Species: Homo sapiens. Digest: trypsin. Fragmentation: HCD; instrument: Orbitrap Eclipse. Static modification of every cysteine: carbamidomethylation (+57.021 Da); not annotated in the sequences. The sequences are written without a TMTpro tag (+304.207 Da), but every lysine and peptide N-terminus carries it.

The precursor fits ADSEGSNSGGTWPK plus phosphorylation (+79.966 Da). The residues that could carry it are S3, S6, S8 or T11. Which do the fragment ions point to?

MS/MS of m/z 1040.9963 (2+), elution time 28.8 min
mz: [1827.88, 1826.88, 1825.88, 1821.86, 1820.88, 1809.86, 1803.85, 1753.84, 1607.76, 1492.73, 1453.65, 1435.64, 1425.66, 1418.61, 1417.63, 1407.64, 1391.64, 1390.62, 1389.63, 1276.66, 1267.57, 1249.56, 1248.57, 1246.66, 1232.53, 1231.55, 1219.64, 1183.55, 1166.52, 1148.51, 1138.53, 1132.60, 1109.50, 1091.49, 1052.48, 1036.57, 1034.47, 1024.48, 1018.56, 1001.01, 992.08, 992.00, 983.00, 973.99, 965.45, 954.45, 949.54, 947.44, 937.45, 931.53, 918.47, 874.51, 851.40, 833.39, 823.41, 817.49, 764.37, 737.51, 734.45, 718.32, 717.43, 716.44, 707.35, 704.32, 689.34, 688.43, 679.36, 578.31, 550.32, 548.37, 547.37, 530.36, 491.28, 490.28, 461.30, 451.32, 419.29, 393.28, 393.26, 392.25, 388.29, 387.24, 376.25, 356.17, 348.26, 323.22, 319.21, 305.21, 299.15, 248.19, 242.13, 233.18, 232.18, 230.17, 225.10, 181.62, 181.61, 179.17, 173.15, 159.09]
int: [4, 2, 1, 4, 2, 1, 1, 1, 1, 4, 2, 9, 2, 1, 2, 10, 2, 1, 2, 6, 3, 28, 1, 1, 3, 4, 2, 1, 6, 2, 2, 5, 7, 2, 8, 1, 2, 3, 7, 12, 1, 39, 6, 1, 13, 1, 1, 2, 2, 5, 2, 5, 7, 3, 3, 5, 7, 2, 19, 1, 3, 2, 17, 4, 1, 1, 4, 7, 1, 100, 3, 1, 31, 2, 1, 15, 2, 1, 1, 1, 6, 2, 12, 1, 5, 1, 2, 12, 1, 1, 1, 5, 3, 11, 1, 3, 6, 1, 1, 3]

The modification is on T11: ADSEGSNSGGT[Phospho]WPK. The fragment evidence, b8 at 1052.48, b9 at 1109.50 and b10 at 1166.52, agrees with T11 but not with S8. Placement on T11 fits b6 at 851.40, b7 at 965.45 and b8 at 1052.48; placement on S6 does not. A modification at T11 accounts for b4 at 707.35, b7 at 965.45 and b8 at 1052.48, whereas one at S3 does not.

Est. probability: 0.99
Explained peaks:
  451.32 y1 +K
  548.37 y2 +P
  734.45 y3 +W
  376.25 b1 +A
  491.28 b2 +D
  578.31 b3 +S
  707.35 b4 +E
  764.37 b5 +G
  851.40 b6 +S
  965.45 b7 +N
  1052.48 b8 +S
  1109.50 b9 +G
  1166.52 b10 +G
  530.36 y2-H2O
  716.44 y3-H2O
  717.43 y3-NH3
  817.49 y4-H3PO4
  874.51 y5-H3PO4
  931.53 y6-H3PO4
  1018.56 y7-H3PO4
  1132.60 y8-H3PO4
  1219.64 y9-H3PO4
  1276.66 y10-H3PO4
  1492.73 y12-H3PO4
  1607.76 y13-H3PO4
  689.34 b4-H2O
  833.39 b6-H2O
  947.44 b7-H2O
  1034.47 b8-H2O
  1091.49 b9-H2O
  1148.51 b10-H2O
  1249.56 b11-H3PO4
  1435.64 b12-H3PO4
  348.26 a1
  550.32 a3
  679.36 a4
  823.41 a6
  937.45 a7
  1024.48 a8
  1138.53 a10
  992.00 precursor-H3PO4²⁺
  159.09 Imm-W
  305.21 cleaved tag